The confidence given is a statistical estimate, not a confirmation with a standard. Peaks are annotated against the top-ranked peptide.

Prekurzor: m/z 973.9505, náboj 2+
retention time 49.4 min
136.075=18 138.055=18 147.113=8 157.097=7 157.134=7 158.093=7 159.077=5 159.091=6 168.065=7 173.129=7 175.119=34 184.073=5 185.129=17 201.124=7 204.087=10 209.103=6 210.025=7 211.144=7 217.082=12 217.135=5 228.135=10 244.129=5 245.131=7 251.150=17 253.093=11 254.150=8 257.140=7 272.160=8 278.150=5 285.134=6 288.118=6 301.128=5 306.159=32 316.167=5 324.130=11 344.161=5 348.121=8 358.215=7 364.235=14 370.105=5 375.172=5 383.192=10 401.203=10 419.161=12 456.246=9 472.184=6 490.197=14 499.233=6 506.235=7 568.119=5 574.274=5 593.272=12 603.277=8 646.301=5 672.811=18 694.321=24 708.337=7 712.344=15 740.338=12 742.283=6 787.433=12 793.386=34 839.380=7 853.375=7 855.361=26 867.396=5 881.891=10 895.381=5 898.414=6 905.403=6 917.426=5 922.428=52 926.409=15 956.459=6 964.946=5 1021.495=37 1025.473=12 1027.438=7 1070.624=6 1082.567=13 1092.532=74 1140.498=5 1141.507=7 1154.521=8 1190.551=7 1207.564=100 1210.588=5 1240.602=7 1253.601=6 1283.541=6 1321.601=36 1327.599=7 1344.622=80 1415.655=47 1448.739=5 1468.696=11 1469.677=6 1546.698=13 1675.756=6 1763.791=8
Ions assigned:
| m/z | ion |
|---|---|
| 175.119 | y1 |
| 306.159 | y2 |
| 506.235 | y4 |
| 593.272 | y5 |
| 694.321 | y6 |
| 793.386 | y7 |
| 922.428 | y8 |
| 1021.495 | y9 |
| 1092.532 | y10 |
| 1207.564 | y11 |
| 1344.622 | y12 |
| 672.811 | y12++ |
| 1415.655 | y13 |
| 708.337 | y13++ |
| 1546.698 | y14 |
| 1675.756 | y15 |
| 881.891 | y16++ |
| 185.129 | b2 |
| 272.160 | b3 |
| 401.203 | b4 |
| 603.277 | b6 |
| 740.338 | b7 |
| 855.361 | b8 |
| 926.409 | b9 |
| 1025.473 | b10 |
| 1154.521 | b11 |
| 158.093 | y1-NH3 |
| 905.403 | y8-NH3 |
| 1190.551 | y11-NH3 |
| 1327.599 | y12-NH3 |
| 254.150 | b3-H2O |
| 383.192 | b4-H2O |
| 157.134 | a2 |
| 712.344 | a7 |
| 898.414 | a9 |
| 964.946 | precursor-H2O++ |
| 159.077 | internal-AS |
| 173.129 | internal-VT-CO |
| 201.124 | internal-VT |
| 209.103 | internal-AH |
| 217.082 | internal-SE |
| 253.093 | internal-HD |
| 288.118 | internal-ASE |
| 324.130 | internal-AHD |
| 348.121 | internal-SEM |
| 419.161 | internal-ASEM |
Suggested sequence: IASEMAHDAVEVTSAEMR
How sure: confident, 99%
Formula: C79H131N23O30S2
Calculated monoisotopic mass: 1945.8874 Da
Precursor error: -0.5 ppm
Matched intensity: 67%
Backbone bonds with an ion: 15 of 17
Species: Ovis aries
Precursor neutral mass: 1945.886 Da
Residues the ladder does not order: I1-A2, A15-E16

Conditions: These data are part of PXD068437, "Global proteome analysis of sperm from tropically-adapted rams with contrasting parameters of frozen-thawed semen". organism=Ovis aries. Conditions of this sample: strain: hair sheep. The protease here was trypsin. Mass spectrometer: Q Exactive Plus.